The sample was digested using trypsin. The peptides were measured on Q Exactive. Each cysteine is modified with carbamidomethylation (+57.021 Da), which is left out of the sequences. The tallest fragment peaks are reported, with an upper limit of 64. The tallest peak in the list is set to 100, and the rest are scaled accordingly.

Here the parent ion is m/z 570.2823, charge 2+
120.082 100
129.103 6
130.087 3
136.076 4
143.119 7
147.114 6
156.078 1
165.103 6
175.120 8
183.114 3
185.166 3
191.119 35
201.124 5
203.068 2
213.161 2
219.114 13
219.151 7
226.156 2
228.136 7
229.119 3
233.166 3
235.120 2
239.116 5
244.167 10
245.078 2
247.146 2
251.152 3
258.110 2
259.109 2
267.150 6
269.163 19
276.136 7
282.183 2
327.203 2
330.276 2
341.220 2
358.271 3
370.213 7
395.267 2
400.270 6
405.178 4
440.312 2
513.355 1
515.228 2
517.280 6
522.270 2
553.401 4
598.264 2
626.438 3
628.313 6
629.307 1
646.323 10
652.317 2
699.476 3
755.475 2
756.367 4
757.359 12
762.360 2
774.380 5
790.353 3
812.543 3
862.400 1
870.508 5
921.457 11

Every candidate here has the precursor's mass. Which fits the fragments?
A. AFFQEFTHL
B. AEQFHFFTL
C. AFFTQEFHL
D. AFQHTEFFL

Candidate A.

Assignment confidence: 0.99
Peak identities:
y2+: 269.163
y3+: 370.213
y4+: 517.280
y5+: 646.323
y6+: 774.380
y7+: 921.457
b2+: 219.114
y2-H2O+: 251.152
y5-H2O+: 628.313
y6-H2O+: 756.367
y6-NH3+: 757.359
a2+: 191.119
int TH: 239.116
int QE: 258.110
int FQ: 276.136
int FQE: 405.178
int EFTH: 515.228
imm F: 120.082